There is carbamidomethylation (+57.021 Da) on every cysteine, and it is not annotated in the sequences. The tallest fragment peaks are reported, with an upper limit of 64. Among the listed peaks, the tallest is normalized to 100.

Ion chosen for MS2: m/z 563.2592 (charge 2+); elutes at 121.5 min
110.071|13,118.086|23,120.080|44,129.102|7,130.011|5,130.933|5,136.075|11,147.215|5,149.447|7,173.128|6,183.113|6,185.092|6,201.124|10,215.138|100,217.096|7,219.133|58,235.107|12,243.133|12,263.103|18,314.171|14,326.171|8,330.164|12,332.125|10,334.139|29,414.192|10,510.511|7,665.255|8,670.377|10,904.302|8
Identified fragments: y1 118.086; immonium F 120.080; y2-18 201.124; int EL-28 215.138; y2 219.133; a2 235.107; int EL 243.133; b2 263.103; int AEL 314.171; y3-18 330.164; int MAE 332.125; b3 334.139; b6 665.255
Sequence: FDAMAELETV - secure
PTMs: none | Calculated monoisotopic mass: 1124.5060 Da | Matched intensity: 74% | Bond coverage: 5 of 9 | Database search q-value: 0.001 | Protein: Retinol-binding protein 3 (RBP3, P10745) | Protein's organism: Homo sapiens | Order not fixed by the main ion series: F1-D2, M4-E6, L7-E8

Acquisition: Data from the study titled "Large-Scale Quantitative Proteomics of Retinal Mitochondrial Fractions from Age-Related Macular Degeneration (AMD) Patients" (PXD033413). The sample analysed here came from Homo sapiens. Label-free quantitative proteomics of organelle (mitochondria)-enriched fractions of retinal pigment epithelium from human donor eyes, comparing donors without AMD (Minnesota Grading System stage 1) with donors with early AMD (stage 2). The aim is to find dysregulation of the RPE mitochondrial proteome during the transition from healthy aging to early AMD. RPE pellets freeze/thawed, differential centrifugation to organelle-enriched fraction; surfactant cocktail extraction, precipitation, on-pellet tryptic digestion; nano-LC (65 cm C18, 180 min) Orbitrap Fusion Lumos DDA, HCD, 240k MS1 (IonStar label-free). Sample details: material: retinal pigment epithelium, organelle-enriched fraction; clinical group: early AMD (Minnesota Grading System stage 2). Digestion of the proteins employed trypsin. Run on Orbitrap Fusion Lumos.